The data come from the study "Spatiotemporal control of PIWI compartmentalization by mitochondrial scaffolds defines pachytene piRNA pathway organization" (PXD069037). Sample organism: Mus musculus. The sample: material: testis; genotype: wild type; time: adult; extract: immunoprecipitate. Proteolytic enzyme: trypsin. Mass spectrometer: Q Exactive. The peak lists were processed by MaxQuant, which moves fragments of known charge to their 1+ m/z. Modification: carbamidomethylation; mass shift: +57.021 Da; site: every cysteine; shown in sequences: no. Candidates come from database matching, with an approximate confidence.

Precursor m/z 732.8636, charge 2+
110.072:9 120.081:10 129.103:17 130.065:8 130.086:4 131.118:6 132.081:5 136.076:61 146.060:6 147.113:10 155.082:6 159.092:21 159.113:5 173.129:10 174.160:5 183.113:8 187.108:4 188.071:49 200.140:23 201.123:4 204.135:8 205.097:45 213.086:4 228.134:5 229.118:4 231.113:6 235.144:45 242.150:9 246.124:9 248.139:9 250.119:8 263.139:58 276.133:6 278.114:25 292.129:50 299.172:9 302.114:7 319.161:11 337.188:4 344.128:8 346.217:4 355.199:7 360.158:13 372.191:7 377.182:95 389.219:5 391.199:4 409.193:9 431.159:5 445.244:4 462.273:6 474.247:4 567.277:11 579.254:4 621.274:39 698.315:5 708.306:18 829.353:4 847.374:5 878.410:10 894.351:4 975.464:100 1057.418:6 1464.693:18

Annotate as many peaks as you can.
147.113 y1 +K | 409.193 y3 +MM | 621.274 y5 +PD | 708.306 y6 +S | 878.410 y8 +GI | 975.464 y9 +P | 263.139 b2 +VY | 377.182 b3 +N | 129.103 y1-H2O | 130.086 y1-NH3 | 360.158 b3-NH3 | 235.144 a2 | 155.082 int(PG) | 173.129 int(IS-CO) | 183.113 int(IS-H2O) | 200.140 int(NI-CO) | 201.123 int(IS) | 213.086 int(PD) | 228.134 int(NI) | 250.119 int(YN-CO) | 278.114 int(YN) | 344.128 int(PDM) | 355.199 int(PGIS) | 391.199 int(YNI) | 431.159 int(SPDM) | 567.277 int(PGISPD) | 136.076 immonium Y

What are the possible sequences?
* VYNIPGISPDMMK (0.99)

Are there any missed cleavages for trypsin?
There are none.

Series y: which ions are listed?
y1, y3, y5, y6, y8 and y9.

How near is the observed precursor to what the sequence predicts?
Against the calculated m/z of 732.8649, the error is -1.8 ppm.